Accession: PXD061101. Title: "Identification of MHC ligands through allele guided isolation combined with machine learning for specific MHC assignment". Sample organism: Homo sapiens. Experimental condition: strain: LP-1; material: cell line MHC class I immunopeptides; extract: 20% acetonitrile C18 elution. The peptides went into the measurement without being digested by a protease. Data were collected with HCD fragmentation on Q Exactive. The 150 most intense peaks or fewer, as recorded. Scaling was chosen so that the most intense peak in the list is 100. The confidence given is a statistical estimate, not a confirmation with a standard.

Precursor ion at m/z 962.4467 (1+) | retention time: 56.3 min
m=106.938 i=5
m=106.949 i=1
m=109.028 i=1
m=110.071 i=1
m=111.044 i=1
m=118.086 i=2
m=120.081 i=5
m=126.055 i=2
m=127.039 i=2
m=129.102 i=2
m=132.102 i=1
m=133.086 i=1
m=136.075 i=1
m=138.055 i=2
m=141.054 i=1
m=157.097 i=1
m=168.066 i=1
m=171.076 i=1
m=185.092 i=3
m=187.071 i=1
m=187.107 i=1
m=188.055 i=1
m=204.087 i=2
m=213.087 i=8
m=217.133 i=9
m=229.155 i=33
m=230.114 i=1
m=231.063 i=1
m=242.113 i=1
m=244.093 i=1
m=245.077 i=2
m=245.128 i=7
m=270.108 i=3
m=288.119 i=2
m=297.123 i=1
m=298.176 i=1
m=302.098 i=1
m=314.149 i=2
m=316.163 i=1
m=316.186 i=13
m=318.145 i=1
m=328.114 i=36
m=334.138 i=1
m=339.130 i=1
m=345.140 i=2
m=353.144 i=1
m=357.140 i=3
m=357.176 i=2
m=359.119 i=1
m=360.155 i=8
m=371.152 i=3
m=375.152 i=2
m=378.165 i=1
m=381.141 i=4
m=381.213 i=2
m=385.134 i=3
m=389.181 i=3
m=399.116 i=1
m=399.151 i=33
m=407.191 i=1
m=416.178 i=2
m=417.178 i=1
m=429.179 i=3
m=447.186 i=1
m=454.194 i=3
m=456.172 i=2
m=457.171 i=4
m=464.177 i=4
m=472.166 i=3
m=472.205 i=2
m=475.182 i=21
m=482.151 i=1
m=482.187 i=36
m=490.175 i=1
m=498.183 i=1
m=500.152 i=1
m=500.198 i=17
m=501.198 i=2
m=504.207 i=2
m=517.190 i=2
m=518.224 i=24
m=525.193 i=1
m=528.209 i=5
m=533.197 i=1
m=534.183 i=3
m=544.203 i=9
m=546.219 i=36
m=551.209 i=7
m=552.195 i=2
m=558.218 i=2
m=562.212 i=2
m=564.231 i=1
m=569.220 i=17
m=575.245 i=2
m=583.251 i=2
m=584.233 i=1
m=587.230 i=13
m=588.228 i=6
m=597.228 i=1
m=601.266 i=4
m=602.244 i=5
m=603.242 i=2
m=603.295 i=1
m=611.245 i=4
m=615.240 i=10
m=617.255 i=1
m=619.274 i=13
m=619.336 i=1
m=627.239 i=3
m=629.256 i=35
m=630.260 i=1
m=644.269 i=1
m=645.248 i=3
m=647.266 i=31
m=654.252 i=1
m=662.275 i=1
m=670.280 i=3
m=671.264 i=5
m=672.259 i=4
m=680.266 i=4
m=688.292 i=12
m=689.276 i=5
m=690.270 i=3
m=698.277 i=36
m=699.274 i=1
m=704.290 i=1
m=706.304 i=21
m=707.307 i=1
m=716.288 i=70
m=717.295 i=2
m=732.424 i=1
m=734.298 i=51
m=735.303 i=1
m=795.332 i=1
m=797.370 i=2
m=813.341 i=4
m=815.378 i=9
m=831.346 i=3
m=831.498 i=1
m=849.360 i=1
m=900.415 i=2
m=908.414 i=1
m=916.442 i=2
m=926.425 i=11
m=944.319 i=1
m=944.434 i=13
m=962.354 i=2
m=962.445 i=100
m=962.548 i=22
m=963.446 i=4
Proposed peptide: FPDDATSPL
Match confidence: almost certain
Modifications: none
Molecular formula: C43H63N9O16
Monoisotopic mass: 961.4393 Da
Mass error: +0.2 ppm
Matched intensity: 66%
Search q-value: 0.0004
Protein: Importin subunit alpha-1 (KPNA2, P52292)
Location: 56-64
Organism: Homo sapiens
Measured neutral mass: 961.439 Da
Annotated peaks:
ion	m/z
p	962.445
b7-H2O	716.288
b7	734.298
b5	546.219
internal PDD	328.114
b6-H2O	629.256
internal PDDA	399.151
y2	229.155
b6	647.266
a5	518.224
b4	475.182
a7	706.304
internal PDDAT	500.198
y3	316.186
p-H2O	944.434
internal PDDATS	587.230
a6	619.274
a2	217.133
y8	815.378
internal PD	213.087
b3	360.155
b2	245.128
internal PDDATS 13C	588.228
b5-H2O	528.209
imm. F	120.081
p 13C	963.446
b4-H2O	457.171
b8-H2O	813.341
internal SP	185.092
internal DAT-H2O	270.108
b8	831.346
internal DAT	288.119
internal PDDAT 13C	501.198
y8-H2O	797.370
b7-H2O 13C	717.295
internal ATSP	357.176
internal DATS	375.152
internal DDA	302.098
b7 13C	735.303
a4	447.186
internal SP-CO	157.097
y3-H2O	298.176
y6	603.295
a7 13C	707.307
b6-H2O 13C	630.260
internal DA	187.071
y1	132.102
internal DD	231.063